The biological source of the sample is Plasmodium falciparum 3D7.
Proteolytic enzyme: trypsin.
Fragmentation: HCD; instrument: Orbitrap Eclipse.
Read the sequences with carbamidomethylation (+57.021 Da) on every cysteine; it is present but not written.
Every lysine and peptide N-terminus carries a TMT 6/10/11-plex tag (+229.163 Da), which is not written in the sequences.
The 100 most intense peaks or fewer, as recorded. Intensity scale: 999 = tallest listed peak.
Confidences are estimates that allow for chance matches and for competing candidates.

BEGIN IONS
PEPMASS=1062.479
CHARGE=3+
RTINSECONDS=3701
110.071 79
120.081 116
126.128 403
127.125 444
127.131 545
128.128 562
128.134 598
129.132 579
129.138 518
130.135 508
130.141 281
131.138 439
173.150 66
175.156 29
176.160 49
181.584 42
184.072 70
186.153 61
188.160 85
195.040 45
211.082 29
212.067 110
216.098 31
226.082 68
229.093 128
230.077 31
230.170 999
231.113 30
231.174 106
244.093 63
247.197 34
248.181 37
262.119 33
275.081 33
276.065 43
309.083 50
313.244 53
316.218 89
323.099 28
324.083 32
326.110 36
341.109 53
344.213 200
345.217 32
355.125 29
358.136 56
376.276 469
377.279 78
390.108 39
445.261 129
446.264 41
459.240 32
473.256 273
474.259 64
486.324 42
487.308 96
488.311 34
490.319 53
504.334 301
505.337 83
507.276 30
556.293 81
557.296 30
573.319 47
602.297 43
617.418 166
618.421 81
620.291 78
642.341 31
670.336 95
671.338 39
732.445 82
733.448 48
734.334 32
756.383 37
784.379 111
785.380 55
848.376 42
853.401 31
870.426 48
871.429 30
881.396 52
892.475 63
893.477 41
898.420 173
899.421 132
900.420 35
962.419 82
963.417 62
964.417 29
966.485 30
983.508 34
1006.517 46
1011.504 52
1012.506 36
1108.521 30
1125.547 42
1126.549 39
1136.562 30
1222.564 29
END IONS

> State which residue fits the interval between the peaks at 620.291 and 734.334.
The observed gap, 114.043, agrees with the residue mass of asparagine (N), 114.043.

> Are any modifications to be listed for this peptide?
Yes, this peptide carries oxidation on M3.

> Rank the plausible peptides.
NEM[+15.9949]NNNLNNEFNNNEENCDIQK [99%]

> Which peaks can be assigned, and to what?
- y1, 376.276
- y2, 504.334
- y3, 617.418
- y4, 732.445
- y5, 892.475
- y6, 1006.517
- b1, 344.213
- b2, 473.256
- b3, 620.291
- b4, 734.334
- b5, 848.376
- b6, 962.419
- y2-H2O, 486.324
- y2-NH3, 487.308
- b3-CH4SO, 556.293
- b4-CH4SO, 670.336
- b5-CH4SO, 784.379
- b6-CH4SO, 898.420
- b7-CH4SO, 1011.504
- b8-CH4SO, 1125.547
- a1, 316.218
- a2, 445.261
- internal-NNE, 358.136
- internal-NCD, 390.108
- imm. F, 120.081
- tag ion, 230.170
- reporter, 126.128
- reporter, 127.125
- reporter, 127.131
- reporter, 128.128
- reporter, 128.134
- reporter, 129.132
- reporter, 129.138
- reporter, 130.135
- reporter, 130.141
- reporter, 131.138
- tag ion isotope, 231.174
- b1 isotope, 345.217
- y1 isotope, 377.279
- a2 isotope, 446.264
- b2 isotope, 474.259
- y2-NH3 isotope, 488.311
- y2 isotope, 505.337
- b3-CH4SO isotope, 557.296
- y3 isotope, 618.421
- b4-CH4SO isotope, 671.338
- y4 isotope, 733.448
- b5-CH4SO isotope, 785.380
- y5 isotope, 893.477
- b6-CH4SO isotope, 899.421
- b6-CH4SO 2nd isotope, 900.420
- b6 isotope, 963.417
- b6 2nd isotope, 964.417
- b7-CH4SO isotope, 1012.506
- b8-CH4SO isotope, 1126.549

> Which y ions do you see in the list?
y1, y2, y3, y4, y5 and y6.

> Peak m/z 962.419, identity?
Assignment for m/z 962.419: b6, i.e. the first 6 residues (NEMNNN), charge 1+.